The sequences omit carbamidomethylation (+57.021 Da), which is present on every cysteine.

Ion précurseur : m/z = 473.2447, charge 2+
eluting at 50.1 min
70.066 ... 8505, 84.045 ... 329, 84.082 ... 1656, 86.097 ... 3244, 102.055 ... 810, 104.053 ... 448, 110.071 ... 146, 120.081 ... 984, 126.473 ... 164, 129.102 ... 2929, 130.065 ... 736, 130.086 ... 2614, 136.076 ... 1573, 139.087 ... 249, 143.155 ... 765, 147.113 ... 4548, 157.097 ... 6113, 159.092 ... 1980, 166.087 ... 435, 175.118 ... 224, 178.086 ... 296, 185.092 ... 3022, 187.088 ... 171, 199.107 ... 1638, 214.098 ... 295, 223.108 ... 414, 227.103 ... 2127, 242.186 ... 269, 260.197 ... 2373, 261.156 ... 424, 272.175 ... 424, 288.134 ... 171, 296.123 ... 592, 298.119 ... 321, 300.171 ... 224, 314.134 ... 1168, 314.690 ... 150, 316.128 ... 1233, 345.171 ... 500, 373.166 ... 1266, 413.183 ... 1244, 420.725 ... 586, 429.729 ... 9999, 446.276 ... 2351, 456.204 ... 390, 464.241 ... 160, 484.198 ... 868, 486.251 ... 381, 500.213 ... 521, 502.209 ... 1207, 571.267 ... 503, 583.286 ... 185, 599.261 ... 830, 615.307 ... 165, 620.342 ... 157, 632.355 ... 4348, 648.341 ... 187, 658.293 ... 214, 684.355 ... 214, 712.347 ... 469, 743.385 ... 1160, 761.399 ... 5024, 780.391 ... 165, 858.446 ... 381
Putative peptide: SPEWWLK
Confidence in the match: 99%
Mods: none
Elemental formula: C47H64N10O11
Theoretical neutral mass: 944.4756 Da
Matched intensity: 89%
Bond coverage: 6 of 6
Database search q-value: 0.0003
Precursor neutral mass: 944.475 Da
Residues whose order the peaks leave open: none
Identified fragments:
70.066 → imm P
84.045 → imm E-H2O
84.082 → imm K-NH3
86.097 → imm L/I
102.055 → imm E
129.102 → y1-H2O
130.086 → y1-NH3
147.113 → y1
157.097 → a2
159.092 → imm W
185.092 → b2
199.107 → internal PE-CO
227.103 → internal PE
242.186 → y2-H2O
260.197 → y2
272.175 → internal WL-CO
288.134 → internal EW-CO
296.123 → b3-H2O
298.119 → internal EW-H2O
300.171 → internal WL
314.134 → b3
316.128 → internal EW
345.171 → internal WW-CO
373.166 → internal WW
413.183 → internal PEW
420.725 → y6-H2O++
429.729 → y6++
446.276 → y3
464.241 → p-H2O++
484.198 → internal EWW-H2O
486.251 → internal WWL
500.213 → b4
502.209 → internal EWW
599.261 → internal PEWW
632.355 → y4
712.347 → internal PEWWL
743.385 → y5-H2O
761.399 → y5
858.446 → y6

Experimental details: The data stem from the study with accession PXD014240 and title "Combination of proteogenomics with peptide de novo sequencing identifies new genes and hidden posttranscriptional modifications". Biological source: Sordaria macrospora. Recorded for this sample: strain: R19027 (wild type); genotype: wild type; genome: PRJNA391581; material: mycelium; time: 7 days; medium: BMM liquid medium; method: trypsin digestion, pH 8. Peptides were produced with trypsin as the protease.